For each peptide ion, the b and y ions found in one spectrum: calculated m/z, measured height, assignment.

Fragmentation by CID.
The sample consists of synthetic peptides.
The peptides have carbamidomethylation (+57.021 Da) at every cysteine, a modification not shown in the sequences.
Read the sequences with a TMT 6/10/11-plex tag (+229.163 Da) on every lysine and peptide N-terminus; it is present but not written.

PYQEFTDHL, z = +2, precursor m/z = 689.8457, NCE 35
269.161 17 y2
316.656 1 y5(2+)
384.188 4 y3
445.206 1 y7(2+)
485.235 5 y4
490.286 5 b2
618.345 10 b3
624.298 100 b8(2+)
632.304 20 y5
747.387 27 b4
761.346 3 y6
894.456 20 b5
995.504 21 b6
1110.531 95 b7

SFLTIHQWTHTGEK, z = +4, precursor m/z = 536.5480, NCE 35
317.202 1 b1
332.197 10 y4(2+)
376.276 18 y1
400.727 6 y5(2+)
451.251 18 y6(2+)
464.271 16 b2
489.263 9 y10(3+)
494.268 17 b10(3+)
505.318 12 y2
522.946 33 y11(3+)
527.951 100 b11(3+)
528.806 18 b7(2+)
544.290 6 y7(2+)
546.958 3 b12(3+)
560.640 2 y12(3+)
562.340 22 y3
577.355 6 b3
589.972 13 b13(3+)
608.320 15 y8(2+)
609.663 4 y13(3+)
621.845 3 b8(2+)
663.387 28 y4
672.369 11 b9(2+)
676.849 19 y9(2+)
678.402 19 b4
733.391 4 y10(2+)
740.899 13 b10(2+)
783.915 4 y11(2+)
791.486 20 b5
800.446 2 y5
928.545 1 b6

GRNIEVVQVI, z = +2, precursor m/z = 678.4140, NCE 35
400.235 5 b5(2+)
449.769 4 b6(2+)
499.303 10 b7(2+)
563.333 100 b8(2+)
612.867 42 b9(2+)
799.492 3 y7
898.531 5 b6
997.599 10 b7
1125.658 6 b8

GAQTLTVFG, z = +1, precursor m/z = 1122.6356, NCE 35
358.229 10 b2
486.287 30 b3
587.335 48 b4
700.419 67 b5
801.467 100 b6
900.535 77 b7
1047.604 15 b8

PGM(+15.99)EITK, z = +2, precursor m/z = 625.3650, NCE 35
327.223 2 b1
360.229 16 y4(2+)
376.276 96 y1
384.244 32 b2
433.746 12 y5(2+)
462.257 4 y6(2+)
477.323 77 y2
531.280 96 b3
590.407 100 y3
660.322 46 b4
719.450 53 y4
773.406 25 b5
866.485 11 y5
874.454 40 b6
923.507 11 y6

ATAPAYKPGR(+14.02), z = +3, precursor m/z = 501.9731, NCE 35
172.108 12 y3(2+)
189.135 17 y1
246.156 2 y2
301.207 11 b1
343.209 33 y3
350.737 6 y4(2+)
402.255 11 b2
432.269 12 y5(2+)
467.787 9 y6(2+)
473.292 26 b3
516.314 42 y7(2+)
551.832 13 y8(2+)
570.345 1 b4
581.355 100 b7(2+)
602.356 29 y9(2+)
629.882 11 b8(2+)
641.382 11 b5
658.392 57 b9(2+)
700.467 5 y4
804.445 5 b6
863.530 3 y5
934.567 1 y6
1031.620 10 y7
1102.657 1 y8

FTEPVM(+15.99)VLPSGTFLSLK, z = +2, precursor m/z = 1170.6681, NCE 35
376.276 11 y1
377.239 10 b1
478.286 11 b2
489.360 6 y2
576.392 19 y3
589.853 1 y9(2+)
607.329 68 b3
689.476 8 y4
704.382 7 b4
803.450 27 b5
836.544 9 y5
867.507 1 y14(2+)
932.029 4 y15(2+)
937.592 6 y6
950.485 21 b6
994.613 11 y7
1049.554 47 b7
1081.646 7 y8
1178.698 100 y9
1259.691 1 b9
1291.782 49 y10
1346.723 5 b10
1390.851 16 y11
1504.792 2 b12
1537.886 10 y12
1636.955 1 y13
1651.860 4 b13
1734.007 33 y14
1764.944 6 b14
1851.976 3 b15
1863.050 3 y15
1964.098 4 y16
1965.060 6 b16

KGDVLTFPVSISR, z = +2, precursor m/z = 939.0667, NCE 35
462.267 4 y4
536.842 8 b6(2+)
559.832 8 y10(2+)
561.336 1 y5
587.428 22 b1
610.376 20 b7(2+)
644.450 5 b2
658.388 29 y6
658.903 8 b8(2+)
708.437 12 b9(2+)
751.953 9 b10(2+)
759.477 100 b3
805.457 15 y7
808.495 1 b11(2+)
852.011 12 b12(2+)
858.545 14 b4
906.504 42 y8
971.629 13 b5
1019.588 13 y9
1072.677 12 b6
1118.657 91 y10
1219.745 21 b7
1233.684 6 y11
1290.705 28 y12
1415.866 7 b9
1502.898 2 b10
1615.982 2 b11
1703.014 8 b12

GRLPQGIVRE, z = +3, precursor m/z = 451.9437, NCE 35
148.060 2 y1
222.150 40 b2(2+)
278.692 7 b3(2+)
287.192 23 b1
304.162 14 y2
327.218 16 b4(2+)
351.201 5 y6(2+)
391.248 26 b5(2+)
399.727 21 y7(2+)
403.230 100 y3
419.758 26 b6(2+)
443.293 19 b2
476.301 35 b7(2+)
516.314 14 y4
525.835 37 b8(2+)
534.320 49 y9(2+)
556.377 7 b3
573.336 60 y5
603.885 5 b9(2+)
653.430 2 b4
701.394 9 y6
781.488 2 b5
798.447 14 y7
911.531 2 y8
951.594 2 b7

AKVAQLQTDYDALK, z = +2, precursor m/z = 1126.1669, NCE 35
376.276 25 y1
489.360 13 y2
560.397 100 y3
599.390 5 b7(2+)
649.913 3 b8(2+)
658.465 37 b2
675.424 10 y4
707.427 17 b9(2+)
757.534 30 b3
788.959 4 b10(2+)
797.438 1 y12(2+)
828.571 27 b4
838.487 84 y5
846.472 35 b11(2+)
881.991 22 b12(2+)
938.533 8 b13(2+)
953.514 15 y6
956.629 40 b5
976.067 15 y13(2+)
1054.562 24 y7
1069.713 28 b6
1182.620 12 y8
1197.772 22 b7
1295.704 21 y9
1298.820 8 b8
1413.847 90 b9
1423.763 10 y10
1494.800 33 y11
1576.910 7 b10
1593.869 14 y12
1691.937 85 b11
1762.974 13 b12
1876.058 22 b13
1951.126 3 y13